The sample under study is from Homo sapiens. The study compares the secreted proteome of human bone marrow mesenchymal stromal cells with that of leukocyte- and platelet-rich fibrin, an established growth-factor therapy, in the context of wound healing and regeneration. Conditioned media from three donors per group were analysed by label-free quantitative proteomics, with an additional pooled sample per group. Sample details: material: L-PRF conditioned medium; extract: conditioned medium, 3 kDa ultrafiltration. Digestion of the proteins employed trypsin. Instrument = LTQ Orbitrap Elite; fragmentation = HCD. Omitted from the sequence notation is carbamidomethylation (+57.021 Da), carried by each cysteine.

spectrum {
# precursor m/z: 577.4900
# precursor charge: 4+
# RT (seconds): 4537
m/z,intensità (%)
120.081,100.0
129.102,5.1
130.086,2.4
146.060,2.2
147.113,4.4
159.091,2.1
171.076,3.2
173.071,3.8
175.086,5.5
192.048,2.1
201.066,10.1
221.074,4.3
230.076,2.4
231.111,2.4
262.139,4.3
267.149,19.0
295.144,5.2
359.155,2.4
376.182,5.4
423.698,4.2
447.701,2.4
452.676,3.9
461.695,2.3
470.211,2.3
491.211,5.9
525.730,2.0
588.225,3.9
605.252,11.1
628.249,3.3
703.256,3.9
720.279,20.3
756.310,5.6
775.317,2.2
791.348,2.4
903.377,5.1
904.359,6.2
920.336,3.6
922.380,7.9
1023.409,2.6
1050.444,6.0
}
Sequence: FFTSHNGMQFSTW[+15.9949]DNDNDK
Assignment confidence: fairly confident
Competing matches: FFTSHNGM[+15.9949]QFSTWDNDNDK, doubtful
Mods: oxidation on W13; Precursor error: -1.1 ppm; Bond coverage: 11 of 18; Protein: Fibrinogen gamma chain (FGG, P02679); Protein positions: 329-347; Species: Homo sapiens
Fragment assignments, assuming the first:
120.081: immonium F
129.102: y1-H2O+
130.086: y1-NH3+
147.113: y1+
159.091: immonium W
230.076: int DN
262.139: y2+
267.149: a2+
295.144: b2+
359.155: y3-NH3+
376.182: y3+
452.676: y7-H2O++
461.695: b8++
491.211: y4+
525.730: b9++
588.225: y5-NH3+
605.252: y5+
703.256: y6-NH3+
720.279: y6+
791.348: b7+
922.380: b8+
1023.409: y8+
1050.444: b9+